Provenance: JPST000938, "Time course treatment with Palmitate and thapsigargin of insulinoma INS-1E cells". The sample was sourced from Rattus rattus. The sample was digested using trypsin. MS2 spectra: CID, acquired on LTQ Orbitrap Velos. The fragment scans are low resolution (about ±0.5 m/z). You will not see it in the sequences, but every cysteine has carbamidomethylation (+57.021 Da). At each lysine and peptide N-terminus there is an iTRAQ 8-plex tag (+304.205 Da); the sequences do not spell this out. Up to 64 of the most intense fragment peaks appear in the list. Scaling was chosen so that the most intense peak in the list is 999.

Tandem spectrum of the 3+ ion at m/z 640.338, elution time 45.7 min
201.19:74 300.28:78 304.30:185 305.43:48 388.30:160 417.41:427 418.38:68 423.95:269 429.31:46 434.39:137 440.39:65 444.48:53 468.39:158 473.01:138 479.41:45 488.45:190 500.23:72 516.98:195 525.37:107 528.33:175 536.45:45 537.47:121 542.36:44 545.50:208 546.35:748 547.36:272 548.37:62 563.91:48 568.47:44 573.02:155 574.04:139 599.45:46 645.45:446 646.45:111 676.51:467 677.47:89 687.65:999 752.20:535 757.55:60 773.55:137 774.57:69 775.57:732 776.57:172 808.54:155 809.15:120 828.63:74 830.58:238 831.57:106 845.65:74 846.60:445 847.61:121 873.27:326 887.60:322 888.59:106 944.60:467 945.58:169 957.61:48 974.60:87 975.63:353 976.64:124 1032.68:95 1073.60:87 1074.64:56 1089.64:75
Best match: ELEVAEGGGQVELER
Est. probability: 99%
Other contenders: none
Theoretical neutral mass: 1917.9950 Da
Share of listed intensity explained: 87%
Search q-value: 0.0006
Source protein: Hsp90 co-chaperone Cdc37 (Cdc37, Q63692)
Labelled peaks: y2 = 304.30, b4²⁺ = 388.30, y3 = 417.41, y3 M+1 = 418.38, b5²⁺ = 423.95, b1 = 434.39, y8²⁺ = 444.48, y9²⁺ = 473.01, b6²⁺ = 488.45, b7²⁺ = 516.98, y10-H2O²⁺ or y4-H2O = 528.33, b8-H2O²⁺ = 536.45, y10²⁺ = 537.47, b8²⁺ = 545.50, y4 = 546.35, y11-H2O²⁺ = 563.91, y11²⁺ = 573.02, y5 = 645.45, y5 M+1 = 646.45, b3 = 676.51, b3 M+1 = 677.47, b11²⁺ = 687.65, b12²⁺ = 752.20, b4-H2O = 757.55, y6 = 773.55, y6 M+1 = 774.57, b4 = 775.57, b4 M+1 = 776.57, b13²⁺ = 808.54, b5-H2O = 828.63, y7 = 830.58, y7 M+1 = 831.57, b5 = 846.60, b5 M+1 = 847.61, b14²⁺ = 873.27, y8 = 887.60, y8 M+1 = 888.59, y9 = 944.60, y9 M+1 = 945.58, b6-H2O = 957.61, b6 = 975.63, b6 M+1 = 976.64, b7 = 1032.68, y10 = 1073.60, y10 M+1 = 1074.64, b8 = 1089.64